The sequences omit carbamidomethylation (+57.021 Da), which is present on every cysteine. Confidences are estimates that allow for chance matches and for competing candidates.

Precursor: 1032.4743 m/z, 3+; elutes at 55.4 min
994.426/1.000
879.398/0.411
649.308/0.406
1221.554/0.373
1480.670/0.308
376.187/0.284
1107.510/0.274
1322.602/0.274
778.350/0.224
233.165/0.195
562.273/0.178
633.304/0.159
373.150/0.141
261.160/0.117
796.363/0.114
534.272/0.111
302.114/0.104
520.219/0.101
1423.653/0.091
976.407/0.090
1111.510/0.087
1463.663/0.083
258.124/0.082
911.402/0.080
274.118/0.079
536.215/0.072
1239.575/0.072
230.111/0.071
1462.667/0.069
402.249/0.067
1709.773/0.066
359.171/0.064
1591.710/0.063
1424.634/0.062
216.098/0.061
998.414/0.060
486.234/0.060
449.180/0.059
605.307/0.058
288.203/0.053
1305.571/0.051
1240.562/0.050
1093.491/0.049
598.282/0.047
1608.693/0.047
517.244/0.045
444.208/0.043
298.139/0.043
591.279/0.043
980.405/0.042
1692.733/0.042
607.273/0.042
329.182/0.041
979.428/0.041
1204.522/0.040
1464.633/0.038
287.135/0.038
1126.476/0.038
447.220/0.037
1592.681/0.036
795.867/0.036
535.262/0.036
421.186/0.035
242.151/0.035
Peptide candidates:
1) LFDWAYDSLQFTQGTTNIDTESCNLR (confidence 99%)
Mods: only the fixed ones
Formula: C135H199N35O47S
Error: +1.0 ppm
Matched intensity: 89%
Bonds covered: 21 of 25
Source protein: pyruvate dehydrogenase (NADP(+)) (QR46_1528, A0A132NWP1)
Precursor neutral mass: 3094.401 Da
Residues the ladder does not order: L1-F2, T12-Q13, S22-C23, L25-R26
Fragment matches: 288.203 [y2] | 402.249 [y3] | 649.308 [y5] | 778.350 [y6] | 879.398 [y7] | 994.426 [y8] | 1107.510 [y9] | 1221.554 [y10] | 1322.602 [y11] | 1423.653 [y12] | 1480.670 [y13] | 1709.773 [y15] | 261.160 [b2] | 376.187 [b3] | 562.273 [b4] | 633.304 [b5] | 796.363 [b6] | 911.402 [b7] | 998.414 [b8] | 1111.510 [b9] | 1239.575 [b10] | 976.407 [y8-H2O] | 1204.522 [y10-NH3] | 1305.571 [y11-NH3] | 1462.667 [y13-H2O] | 1591.710 [y14-NH3] | 795.867 [y14-H2O²⁺] | 1692.733 [y15-NH3] | 980.405 [b8-H2O] | 1093.491 [b9-H2O] | 233.165 [a2] | 534.272 [a4] | 605.307 [a5] | 216.098 [internal TN] | 242.151 [internal LQ] | 258.124 [internal WA] | 274.118 [internal DW-CO] | 287.135 [internal TQG] | 302.114 [internal DW] | 329.182 [internal SLQ] | 373.150 [internal DWA] | 421.186 [internal WAY] | 444.208 [internal DSLQ] | 449.180 [internal FDW] | 520.219 [internal FDWA] | 536.215 [internal DWAY] | 1463.663 [y13-H2O isotope]

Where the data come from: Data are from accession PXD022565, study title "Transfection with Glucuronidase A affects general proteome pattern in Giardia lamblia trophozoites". This sample is of Giardia duodenalis assemblage B origin. The sample: strain: WBC6; material: trophozoites; genotype: wild type (untransfected); medium: modified TYI-S-33. Enzymatic digestion was performed using trypsin. Data were collected with HCD fragmentation on Q Exactive HF.